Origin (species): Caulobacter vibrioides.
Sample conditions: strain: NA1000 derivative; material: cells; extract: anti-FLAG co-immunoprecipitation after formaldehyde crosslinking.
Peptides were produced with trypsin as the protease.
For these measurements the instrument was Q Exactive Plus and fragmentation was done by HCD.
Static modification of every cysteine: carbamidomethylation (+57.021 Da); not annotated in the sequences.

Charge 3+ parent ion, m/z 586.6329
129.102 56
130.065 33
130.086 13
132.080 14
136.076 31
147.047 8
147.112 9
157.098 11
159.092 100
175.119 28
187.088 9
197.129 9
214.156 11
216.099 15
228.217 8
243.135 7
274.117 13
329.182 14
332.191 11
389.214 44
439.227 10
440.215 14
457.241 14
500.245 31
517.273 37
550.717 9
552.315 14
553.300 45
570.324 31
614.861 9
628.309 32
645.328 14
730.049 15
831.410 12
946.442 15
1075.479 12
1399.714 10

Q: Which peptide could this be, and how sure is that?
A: QITNLLEDWQQGGQK 99%

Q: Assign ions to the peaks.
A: 129.10 is y1-H2O; 130.09 is y1-NH3; 147.11 is y1; 159.09 is imm. W; 214.16 is a2; 216.10 is internal-TN; 243.14 is internal-LE; 329.18 is internal-ITN; 332.19 is y3; 389.21 is y4; 439.23 is b4-H2O; 440.22 is b4-NH3; 457.24 is b4; 500.25 is y5-NH3; 517.27 is y5; 552.32 is b5-H2O; 553.30 is b5-NH3; 570.32 is b5; 628.31 is y6-NH3; 645.33 is y6; 831.41 is y7; 946.44 is y8; 1075.48 is y9

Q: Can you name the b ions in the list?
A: b4 and b5.

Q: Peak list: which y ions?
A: y1, y3, y4, y5, y6, y7, y8 and y9.